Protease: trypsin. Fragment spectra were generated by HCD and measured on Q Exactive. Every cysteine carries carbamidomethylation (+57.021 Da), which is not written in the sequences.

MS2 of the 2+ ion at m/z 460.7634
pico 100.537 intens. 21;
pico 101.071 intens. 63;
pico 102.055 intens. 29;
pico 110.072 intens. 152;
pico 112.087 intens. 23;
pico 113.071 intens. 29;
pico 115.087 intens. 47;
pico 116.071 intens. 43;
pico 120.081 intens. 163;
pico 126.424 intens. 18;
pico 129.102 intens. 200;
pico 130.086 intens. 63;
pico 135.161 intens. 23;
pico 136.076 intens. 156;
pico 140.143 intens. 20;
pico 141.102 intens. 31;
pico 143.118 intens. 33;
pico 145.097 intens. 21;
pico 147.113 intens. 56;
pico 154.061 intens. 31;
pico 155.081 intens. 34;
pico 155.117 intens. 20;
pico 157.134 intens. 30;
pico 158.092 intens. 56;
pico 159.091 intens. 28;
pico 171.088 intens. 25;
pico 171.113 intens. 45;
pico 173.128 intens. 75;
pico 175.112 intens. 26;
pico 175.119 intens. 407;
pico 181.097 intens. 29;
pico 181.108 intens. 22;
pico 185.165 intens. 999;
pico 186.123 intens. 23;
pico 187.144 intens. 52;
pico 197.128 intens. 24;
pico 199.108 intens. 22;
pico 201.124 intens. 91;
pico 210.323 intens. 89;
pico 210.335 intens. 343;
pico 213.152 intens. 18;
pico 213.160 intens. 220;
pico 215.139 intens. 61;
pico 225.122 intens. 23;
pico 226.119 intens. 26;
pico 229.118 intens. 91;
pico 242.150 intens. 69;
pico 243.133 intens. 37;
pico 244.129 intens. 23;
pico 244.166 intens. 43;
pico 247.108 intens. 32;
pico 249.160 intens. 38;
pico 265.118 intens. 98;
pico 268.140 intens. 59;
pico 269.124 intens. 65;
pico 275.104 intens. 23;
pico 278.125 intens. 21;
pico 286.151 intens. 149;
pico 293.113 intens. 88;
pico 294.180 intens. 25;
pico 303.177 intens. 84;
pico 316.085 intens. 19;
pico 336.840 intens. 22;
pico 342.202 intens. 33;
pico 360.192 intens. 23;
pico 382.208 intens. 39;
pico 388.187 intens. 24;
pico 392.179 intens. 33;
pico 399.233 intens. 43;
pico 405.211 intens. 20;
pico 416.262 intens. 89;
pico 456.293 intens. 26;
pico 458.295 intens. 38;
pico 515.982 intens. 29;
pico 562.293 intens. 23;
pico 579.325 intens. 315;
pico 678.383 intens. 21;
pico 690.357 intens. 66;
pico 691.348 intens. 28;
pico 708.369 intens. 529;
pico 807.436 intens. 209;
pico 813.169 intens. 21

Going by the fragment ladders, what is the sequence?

Precursor m/z 460.7634, charge 2+, neutral mass 919.512 Da.

Starting from water plus a proton (19.018), the y series reads from the C-terminus:
y1 175.119: +156.101 = R
y2 303.177: +128.058 = Q
y3 416.262: +113.085 = L/I
y4 579.325: +163.063 = Y
y5 708.369: +129.044 = E
y6 807.436: +99.067 = V
The whole peptide (MH+) lies 113.08 above the last y ion, matching L/I

b series from the N-terminal end, starting value H+ (1.007):
b2 213.160: +212.153 = a gap that fits L/I + V (order open)
b3 342.202: +129.042 = E

The sequence assigned to this spectrum is IVEYLQR, and its computed mass is 919.513 Da. Note that the steps do not separate L from I.

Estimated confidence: fairly confident
Interpreted peaks:
- Imm-Q, 101.071
- Imm-E, 102.055
- Imm-R-NH3, 112.087
- Imm-Y, 136.076
- y1-NH3, 158.092
- y1, 175.119
- a2, 185.165
- VE-CO internal, 201.124
- b2, 213.160
- VE internal, 229.118
- LQ internal, 242.150
- EY-CO internal, 265.118
- EY-H2O internal, 275.104
- y2-NH3, 286.151
- EY internal, 293.113
- y2, 303.177
- b3, 342.202
- VEY internal, 392.179
- y3-NH3, 399.233
- YLQ internal, 405.211
- y3, 416.262
- y4-NH3, 562.293
- y4, 579.325
- y5-H2O, 690.357
- y5, 708.369
- y6, 807.436